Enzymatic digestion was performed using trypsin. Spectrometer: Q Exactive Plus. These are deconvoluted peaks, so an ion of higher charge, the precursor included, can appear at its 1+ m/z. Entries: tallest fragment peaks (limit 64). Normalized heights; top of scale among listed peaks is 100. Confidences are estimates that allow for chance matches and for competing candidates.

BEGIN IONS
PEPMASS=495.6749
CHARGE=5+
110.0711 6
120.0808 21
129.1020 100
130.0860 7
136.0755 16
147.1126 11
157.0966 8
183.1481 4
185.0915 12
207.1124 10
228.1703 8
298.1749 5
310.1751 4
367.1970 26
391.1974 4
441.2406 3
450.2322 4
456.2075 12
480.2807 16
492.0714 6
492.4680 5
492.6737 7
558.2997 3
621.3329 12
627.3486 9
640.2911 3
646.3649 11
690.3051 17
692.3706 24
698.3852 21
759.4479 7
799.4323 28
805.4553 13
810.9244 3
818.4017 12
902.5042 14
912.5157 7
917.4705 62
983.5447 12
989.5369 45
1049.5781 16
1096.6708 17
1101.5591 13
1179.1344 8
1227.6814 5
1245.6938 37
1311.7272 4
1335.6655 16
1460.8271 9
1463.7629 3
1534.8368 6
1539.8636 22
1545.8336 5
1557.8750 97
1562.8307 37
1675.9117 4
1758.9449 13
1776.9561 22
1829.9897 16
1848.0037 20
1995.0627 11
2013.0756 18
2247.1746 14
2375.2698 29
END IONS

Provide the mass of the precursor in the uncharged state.
Neutral mass: 2473.338 Da; formula: (m/z − 1.00728) × 5.

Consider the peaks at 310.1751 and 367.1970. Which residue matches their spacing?
The spacing comes out at 57.0219. That corresponds to glycine (G), residue mass 57.0215.

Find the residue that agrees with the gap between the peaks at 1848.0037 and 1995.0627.
Measured gap 147.0590 versus residue mass 147.0684: a match to phenylalanine (F).

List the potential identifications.
VKSFPKDDPSKPVHLTAFLGYK
Reliability: 99%

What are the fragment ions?
110.07 → immonium H
120.08 → immonium F
129.10 → y1-H2O
130.09 → y1-NH3
136.08 → immonium Y
147.11 → y1
157.10 → int(PS-CO)
185.09 → int(PS)
228.17 → b2
298.17 → b3-NH3
310.18 → y2
367.20 → y3
450.23 → b8-H2O++
456.21 → int(PKDD)
480.28 → y4
492.07 → precursor-H2O^5
558.30 → y15+++
627.35 → y5
640.29 → int(PKDDPS)
646.36 → int(PSKPVH)
698.39 → y6
799.43 → y7
912.52 → y8
917.47 → b8
1049.58 → y9
1101.56 → b10
1179.13 → y21-H2O++
1227.68 → y11-H2O
1245.69 → y11
1460.83 → y13
1534.84 → a14
1539.86 → y14-H2O
1557.88 → y14
1562.83 → b14
1675.91 → b15
1758.94 → b16-H2O
1776.96 → b16
1829.99 → b17-H2O
1848.00 → b17
1995.06 → b18
2013.08 → y18
2247.17 → y20
2375.27 → y21

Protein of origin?
Large ribosomal subunit protein uL3 (RPL3, P39023), residues 29 to 50.

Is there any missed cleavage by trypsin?
2; cleavage was missed after K2 and K6.